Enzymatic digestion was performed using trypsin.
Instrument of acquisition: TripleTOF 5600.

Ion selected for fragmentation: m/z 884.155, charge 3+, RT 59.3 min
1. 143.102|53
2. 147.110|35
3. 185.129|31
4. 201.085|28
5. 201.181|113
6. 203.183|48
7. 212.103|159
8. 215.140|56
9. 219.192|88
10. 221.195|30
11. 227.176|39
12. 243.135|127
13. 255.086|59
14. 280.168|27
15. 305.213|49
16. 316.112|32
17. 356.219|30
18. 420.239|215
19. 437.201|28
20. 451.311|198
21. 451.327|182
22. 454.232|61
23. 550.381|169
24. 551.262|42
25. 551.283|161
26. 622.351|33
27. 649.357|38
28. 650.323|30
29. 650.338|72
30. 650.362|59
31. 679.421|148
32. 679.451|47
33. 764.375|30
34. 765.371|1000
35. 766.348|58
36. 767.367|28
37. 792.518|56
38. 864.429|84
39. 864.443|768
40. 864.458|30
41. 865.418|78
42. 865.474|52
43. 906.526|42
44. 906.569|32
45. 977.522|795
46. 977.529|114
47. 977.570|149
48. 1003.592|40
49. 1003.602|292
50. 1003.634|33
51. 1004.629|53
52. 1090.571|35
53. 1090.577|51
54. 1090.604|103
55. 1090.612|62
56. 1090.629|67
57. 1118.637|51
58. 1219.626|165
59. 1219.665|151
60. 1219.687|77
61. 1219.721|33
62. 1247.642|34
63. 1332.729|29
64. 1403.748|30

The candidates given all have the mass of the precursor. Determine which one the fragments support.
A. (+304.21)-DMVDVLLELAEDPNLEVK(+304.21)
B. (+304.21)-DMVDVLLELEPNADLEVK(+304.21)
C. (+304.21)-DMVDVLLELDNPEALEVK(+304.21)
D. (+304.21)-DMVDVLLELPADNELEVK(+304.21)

A, (+304.21)-DMVDVLLELAEDPNLEVK(+304.21). Looking at matched b and y ions, we get 17 for A, 13 for B, 13 for C and 13 for D.

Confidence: 99%
Ions assigned:
  765.371 b4
  864.443 b5
  1003.602 y6
  420.239 b1
  451.311 y1
  550.381 y2
  551.283 b2
  212.103 internal-PN
  1219.665 b8
  679.421 y3
  243.135 internal-LE
  977.529 b6
  650.338 b3
  1090.612 b7
  454.232 internal-PNLE
  792.518 y4
  215.140 internal-LE-CO
  1118.637 y7
  305.213 tag ion
  227.176 internal-LL
  622.351 a3
  316.112 internal-AED
  906.569 y5
  185.129 internal-LA
  356.219 internal-LLE
  1403.748 b10
  1332.729 b9
  201.085 internal-AE